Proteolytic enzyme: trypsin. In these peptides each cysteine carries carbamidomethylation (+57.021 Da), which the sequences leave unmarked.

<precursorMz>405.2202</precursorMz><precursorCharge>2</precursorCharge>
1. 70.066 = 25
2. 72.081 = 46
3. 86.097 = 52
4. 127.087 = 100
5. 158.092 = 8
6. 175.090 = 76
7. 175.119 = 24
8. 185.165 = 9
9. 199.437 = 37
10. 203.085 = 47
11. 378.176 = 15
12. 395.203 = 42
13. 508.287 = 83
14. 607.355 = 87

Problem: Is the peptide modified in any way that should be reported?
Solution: The answer is no.

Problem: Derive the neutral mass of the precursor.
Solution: Applying (m/z − 1.00728) × 2 yields 808.426 Da.

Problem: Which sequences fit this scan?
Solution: AMVLYGR (near certain)

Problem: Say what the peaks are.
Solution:
72.081 → immonium V
86.097 → immonium L/I
158.092 → y1-NH3
175.090 → a2
175.119 → y1
203.085 → b2
378.176 → y3-NH3
395.203 → y3
508.287 → y4
607.355 → y5

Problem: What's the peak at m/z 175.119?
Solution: The m/z 175.119 peak is y1, meaning the last residue (R), charge 1+.

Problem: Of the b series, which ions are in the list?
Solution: b2.

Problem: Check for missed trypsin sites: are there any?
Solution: No, none.